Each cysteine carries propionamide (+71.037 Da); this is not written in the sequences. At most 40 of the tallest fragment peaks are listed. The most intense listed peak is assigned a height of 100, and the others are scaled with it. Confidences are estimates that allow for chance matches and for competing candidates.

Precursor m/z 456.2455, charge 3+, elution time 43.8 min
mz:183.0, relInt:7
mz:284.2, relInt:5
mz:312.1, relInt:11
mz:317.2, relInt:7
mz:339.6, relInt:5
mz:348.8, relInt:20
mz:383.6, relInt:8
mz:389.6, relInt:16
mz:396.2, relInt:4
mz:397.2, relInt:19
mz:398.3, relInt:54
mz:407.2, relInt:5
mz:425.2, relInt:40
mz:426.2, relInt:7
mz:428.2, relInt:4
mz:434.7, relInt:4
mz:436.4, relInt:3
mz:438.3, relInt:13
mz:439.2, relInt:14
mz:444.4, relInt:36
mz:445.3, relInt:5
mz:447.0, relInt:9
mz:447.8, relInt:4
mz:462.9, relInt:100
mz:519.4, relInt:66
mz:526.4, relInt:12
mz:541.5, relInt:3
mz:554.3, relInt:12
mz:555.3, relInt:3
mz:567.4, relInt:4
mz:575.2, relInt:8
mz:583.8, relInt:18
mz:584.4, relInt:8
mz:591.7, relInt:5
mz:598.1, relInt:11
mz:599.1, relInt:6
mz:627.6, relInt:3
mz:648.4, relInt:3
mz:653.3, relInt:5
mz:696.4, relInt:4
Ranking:
1) EAEIEVELHGLK (confident, 99%)
Modifications: none
Molecular formula: C60H99N15O21
Precursor error: +0.5 ppm
Share of listed intensity explained: 62%
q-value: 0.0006
Annotated peaks:
183.0 b2-H2O
312.1 b3-H2O
317.2 y3
348.8 y6++
398.3 y7++
425.2 b4-H2O
426.2 b4-H2O isotope
462.9 y8++
519.4 y9++
554.3 b10++ or b5-H2O
567.4 y5
583.8 y10++
653.3 b6-H2O
696.4 y6

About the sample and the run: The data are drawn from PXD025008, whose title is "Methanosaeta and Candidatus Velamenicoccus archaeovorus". Sample details: run type: fraction series; organism: Methanosaeta and Candidatus Velamenicoccus archaeovorus (enrichment culture); material: cells; medium: methanogenic medium with limonene as carbon source; fraction: gel slice 02. The digest was prepared with trypsin. Which instrument and fragmentation? LTQ Orbitrap Velos and CID. The fragment scans are low resolution (about ±0.5 m/z).